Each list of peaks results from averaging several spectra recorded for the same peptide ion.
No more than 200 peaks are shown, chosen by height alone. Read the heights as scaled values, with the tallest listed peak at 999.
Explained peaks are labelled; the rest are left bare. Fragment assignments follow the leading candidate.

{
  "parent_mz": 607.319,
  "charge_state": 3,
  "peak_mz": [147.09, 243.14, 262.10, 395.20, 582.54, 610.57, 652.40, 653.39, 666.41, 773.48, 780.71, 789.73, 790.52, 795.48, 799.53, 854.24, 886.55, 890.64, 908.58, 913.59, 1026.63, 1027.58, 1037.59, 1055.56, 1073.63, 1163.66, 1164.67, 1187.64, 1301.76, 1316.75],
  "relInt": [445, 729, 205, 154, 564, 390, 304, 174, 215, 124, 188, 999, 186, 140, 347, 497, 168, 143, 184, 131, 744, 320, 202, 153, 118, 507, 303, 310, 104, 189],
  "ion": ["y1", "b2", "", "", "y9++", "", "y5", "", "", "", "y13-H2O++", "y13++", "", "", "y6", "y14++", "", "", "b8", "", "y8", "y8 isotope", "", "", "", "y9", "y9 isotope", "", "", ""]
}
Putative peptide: IEAETLHNLFFNIMK
Estimated probability: 0.99
Mods: none; Elemental formula: C84H130N20O23S; Bonds covered: 8 of 14; Stretches of unproven order: A3-L6, F11-M14

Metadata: Sample organism: Zea mays. For these spectra the fragmentation method was HCD. Fragment masses are of low resolution, good to about 0.5 m/z.